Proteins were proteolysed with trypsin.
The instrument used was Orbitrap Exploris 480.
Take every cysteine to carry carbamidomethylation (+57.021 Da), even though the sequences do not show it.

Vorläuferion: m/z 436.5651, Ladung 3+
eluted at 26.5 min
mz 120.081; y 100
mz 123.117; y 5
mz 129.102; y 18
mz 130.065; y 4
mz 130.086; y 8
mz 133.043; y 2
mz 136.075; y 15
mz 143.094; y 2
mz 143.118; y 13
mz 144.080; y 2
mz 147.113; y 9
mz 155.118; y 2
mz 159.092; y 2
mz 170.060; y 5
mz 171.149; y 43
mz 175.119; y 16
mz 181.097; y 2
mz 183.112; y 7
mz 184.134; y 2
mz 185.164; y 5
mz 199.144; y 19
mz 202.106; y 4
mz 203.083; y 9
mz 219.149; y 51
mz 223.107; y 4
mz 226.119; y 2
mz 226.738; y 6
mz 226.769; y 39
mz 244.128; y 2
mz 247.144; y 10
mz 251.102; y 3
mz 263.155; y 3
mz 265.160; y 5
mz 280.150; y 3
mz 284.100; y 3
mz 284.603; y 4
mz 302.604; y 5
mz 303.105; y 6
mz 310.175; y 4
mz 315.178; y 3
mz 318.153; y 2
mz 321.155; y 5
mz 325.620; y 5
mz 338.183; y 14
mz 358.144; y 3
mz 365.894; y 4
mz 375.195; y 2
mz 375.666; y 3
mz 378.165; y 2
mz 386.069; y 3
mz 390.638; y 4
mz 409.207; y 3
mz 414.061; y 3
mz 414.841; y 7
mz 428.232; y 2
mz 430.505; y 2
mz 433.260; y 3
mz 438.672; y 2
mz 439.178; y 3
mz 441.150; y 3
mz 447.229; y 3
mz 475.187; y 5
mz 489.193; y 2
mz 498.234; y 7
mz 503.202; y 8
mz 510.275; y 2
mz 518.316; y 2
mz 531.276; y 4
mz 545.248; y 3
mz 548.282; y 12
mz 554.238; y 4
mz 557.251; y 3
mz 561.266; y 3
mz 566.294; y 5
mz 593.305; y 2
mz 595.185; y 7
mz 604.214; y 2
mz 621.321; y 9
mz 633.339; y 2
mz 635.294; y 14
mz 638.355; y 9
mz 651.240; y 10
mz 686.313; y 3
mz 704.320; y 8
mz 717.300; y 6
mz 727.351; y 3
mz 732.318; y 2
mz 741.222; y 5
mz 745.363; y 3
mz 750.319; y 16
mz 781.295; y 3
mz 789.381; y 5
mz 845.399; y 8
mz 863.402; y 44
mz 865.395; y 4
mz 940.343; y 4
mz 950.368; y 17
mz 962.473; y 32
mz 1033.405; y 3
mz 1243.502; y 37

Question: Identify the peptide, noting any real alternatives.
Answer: FVVVLDHGMYK
How sure: confident
Alternatives: n/a

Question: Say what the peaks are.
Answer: 120.081 imm(F); 129.102 y1-H2O; 130.086 y1-NH3; 136.075 imm(Y); 147.113 y1; 219.149 a2; 247.144 b2; 310.175 y2; 318.153 y5^2+; 375.666 y6^2+; 489.193 int HGMY; 498.234 y4; 531.276 y9^2+; 635.294 y5; 732.318 y6-H2O; 750.319 y6; 845.399 y7-H2O; 863.402 y7; 962.473 y8